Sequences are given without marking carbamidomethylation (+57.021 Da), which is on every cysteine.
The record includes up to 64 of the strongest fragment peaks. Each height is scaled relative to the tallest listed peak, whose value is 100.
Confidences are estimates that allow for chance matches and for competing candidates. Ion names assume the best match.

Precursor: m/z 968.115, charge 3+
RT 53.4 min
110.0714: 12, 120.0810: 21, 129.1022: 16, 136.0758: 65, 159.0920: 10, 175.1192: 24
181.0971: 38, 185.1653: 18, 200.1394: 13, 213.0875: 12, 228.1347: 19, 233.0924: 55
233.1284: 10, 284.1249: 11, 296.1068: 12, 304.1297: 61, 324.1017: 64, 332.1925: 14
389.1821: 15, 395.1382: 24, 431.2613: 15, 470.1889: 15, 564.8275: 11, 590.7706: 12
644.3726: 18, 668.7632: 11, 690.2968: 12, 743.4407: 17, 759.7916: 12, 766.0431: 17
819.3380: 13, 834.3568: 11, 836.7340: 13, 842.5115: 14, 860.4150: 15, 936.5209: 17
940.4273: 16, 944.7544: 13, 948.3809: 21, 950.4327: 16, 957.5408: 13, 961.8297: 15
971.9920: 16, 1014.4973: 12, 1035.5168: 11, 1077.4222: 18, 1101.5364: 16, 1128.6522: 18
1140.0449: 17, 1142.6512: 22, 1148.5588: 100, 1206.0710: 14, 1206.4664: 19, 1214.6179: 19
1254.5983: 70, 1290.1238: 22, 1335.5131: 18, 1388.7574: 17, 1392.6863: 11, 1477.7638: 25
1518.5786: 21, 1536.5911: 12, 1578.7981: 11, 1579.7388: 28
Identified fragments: [(175.1192, "y1"), (644.3726, "y5"), (743.4407, "y6"), (842.5115, "y7"), (957.5408, "y8"), (1142.6512, "y10"), (1477.7638, "y13"), (1035.5168, "y18^2"), (1148.5588, "y20^2"), (1206.0710, "y21^2"), (1254.5983, "y22^2"), (836.7340, "y22^3"), (1290.1238, "y23^2"), (860.4150, "y23^3"), (324.1017, "b2"), (395.1382, "b3"), (1140.0449, "y20-NH3^2"), (296.1068, "a2"), (200.1394, "internal NL-CO"), (213.0875, "internal PD"), (228.1347, "internal NL"), (284.1249, "internal APD"), (470.1889, "internal DPEQ"), (120.0810, "immonium F"), (136.0758, "immonium Y")]
Candidate: YCAPDPEQDFTTGYDGKDVVIENLR [0.90]
Mods: only the fixed ones
Molecular formula: C126H188N32O45S
Matched intensity: 48%
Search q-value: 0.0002
Source protein: EGF-like domain-containing protein (LOC100820115, I1JAY8)
Position in protein: 276-300
Taxon: Glycine max

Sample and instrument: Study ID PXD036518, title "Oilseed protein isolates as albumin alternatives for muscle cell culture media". Recorded for this sample: organism: Glycine max; material: soybean protein isolate; extract: alkaline extraction, acid precipitation, soluble at pH 7.2, ultrafiltration 3 kDa. Proteins were digested with trypsin. Measured on Orbitrap Exploris 480 (HCD).